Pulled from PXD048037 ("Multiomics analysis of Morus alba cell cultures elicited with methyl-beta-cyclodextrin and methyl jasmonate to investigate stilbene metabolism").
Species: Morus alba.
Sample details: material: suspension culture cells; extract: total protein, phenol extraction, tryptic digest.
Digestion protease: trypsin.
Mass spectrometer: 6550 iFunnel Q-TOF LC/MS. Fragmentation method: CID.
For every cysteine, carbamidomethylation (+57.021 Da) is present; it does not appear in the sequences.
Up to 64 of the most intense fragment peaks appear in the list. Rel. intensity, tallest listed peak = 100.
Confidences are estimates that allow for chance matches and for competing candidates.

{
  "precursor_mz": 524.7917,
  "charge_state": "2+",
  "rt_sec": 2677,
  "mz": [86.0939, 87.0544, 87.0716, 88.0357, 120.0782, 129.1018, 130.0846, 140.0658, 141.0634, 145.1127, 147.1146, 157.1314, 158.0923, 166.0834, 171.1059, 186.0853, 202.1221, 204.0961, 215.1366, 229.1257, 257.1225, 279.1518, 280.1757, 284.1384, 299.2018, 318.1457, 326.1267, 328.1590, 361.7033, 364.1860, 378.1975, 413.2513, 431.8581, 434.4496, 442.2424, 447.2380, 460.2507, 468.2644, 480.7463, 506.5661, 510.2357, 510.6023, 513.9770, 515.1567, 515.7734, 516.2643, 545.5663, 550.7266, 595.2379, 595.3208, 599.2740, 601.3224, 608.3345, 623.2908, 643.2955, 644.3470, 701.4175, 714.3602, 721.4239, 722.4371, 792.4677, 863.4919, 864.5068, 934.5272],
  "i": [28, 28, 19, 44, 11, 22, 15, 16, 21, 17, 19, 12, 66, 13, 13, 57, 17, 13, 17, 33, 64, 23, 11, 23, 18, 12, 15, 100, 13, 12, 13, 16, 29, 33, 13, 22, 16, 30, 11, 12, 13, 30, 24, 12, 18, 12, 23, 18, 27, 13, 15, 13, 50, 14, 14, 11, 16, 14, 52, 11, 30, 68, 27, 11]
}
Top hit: NAAAISGGFIK
P(correct): 99%
Also possible: none
Modified residues: none | Error: -2.3 ppm | Bonds covered: 6 of 10
Assignments:
* 328.1590 = b4
* 863.4919 = y9
* 158.0923 = a2
* 257.1225 = b3
* 186.0853 = b2
* 721.4239 = y7
* 608.3345 = y6
* 229.1257 = a3
* 87.0544 = a1
* 86.0939 = L/I immonium
* 129.1018 = y1-H2O
* 147.1146 = y1
* 130.0846 = y1-NH3
* 934.5272 = y10
* 120.0782 = F immonium